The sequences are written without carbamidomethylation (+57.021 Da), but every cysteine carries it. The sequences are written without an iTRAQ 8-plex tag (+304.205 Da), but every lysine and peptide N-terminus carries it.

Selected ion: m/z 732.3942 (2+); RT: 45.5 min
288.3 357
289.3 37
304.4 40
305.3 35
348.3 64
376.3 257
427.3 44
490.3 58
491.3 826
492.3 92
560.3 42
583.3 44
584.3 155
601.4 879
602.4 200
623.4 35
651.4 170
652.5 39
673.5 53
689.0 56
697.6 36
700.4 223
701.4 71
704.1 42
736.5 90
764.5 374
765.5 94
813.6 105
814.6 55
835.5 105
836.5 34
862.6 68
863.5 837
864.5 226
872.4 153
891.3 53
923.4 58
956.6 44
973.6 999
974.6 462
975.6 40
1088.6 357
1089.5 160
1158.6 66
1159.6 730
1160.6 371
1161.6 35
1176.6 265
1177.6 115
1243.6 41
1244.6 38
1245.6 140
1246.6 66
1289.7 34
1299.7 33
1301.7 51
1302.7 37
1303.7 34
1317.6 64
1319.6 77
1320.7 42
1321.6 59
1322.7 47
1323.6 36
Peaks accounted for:
- 973.6: y8
- 601.4: y5
- 863.5: b5
- 491.3: b2
- 974.6: y8 iso1
- 764.5: b4
- 288.3: y2
- 1088.6: y9
- 1176.6: b8
- 376.3: b1
- 864.5: b5 iso1
- 700.4: y6
- 602.4: y5 iso1
- 651.4: b3
- 1089.5: y9 iso1
- 584.3: y5-NH3
- 1177.6: b8 iso1
- 813.6: y7
- 835.5: a5
- 765.5: b4 iso1
- 492.3: b2 iso1
- 736.5: a4
- 701.4: y6 iso1
- 1158.6: b8-H2O
- 348.3: a1
- 814.6: y7 iso1
- 956.6: y8-NH3
- 583.3: y5-H2O
- 652.5: b3 iso1
- 623.4: a3
- 1289.7: b9
Likeliest peptide: ADCLVPSEIR 99%
Formula: C55[13C]7H106N17[15N]O20S
Matched intensity: 74%
Bond coverage: 7 of 9
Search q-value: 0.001
Measured neutral mass: 1462.774 Da
Residues whose order the peaks leave open: P6-E8

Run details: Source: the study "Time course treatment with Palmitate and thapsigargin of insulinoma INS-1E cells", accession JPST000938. Origin (species): Rattus rattus. Sample conditions: material: INS-1E insulinoma cells; strain: INS-1E. The protein sample was treated with trypsin for digestion. Instrument and fragmentation method: LTQ Orbitrap Velos, CID. The fragment scans are low resolution (about ±0.5 m/z).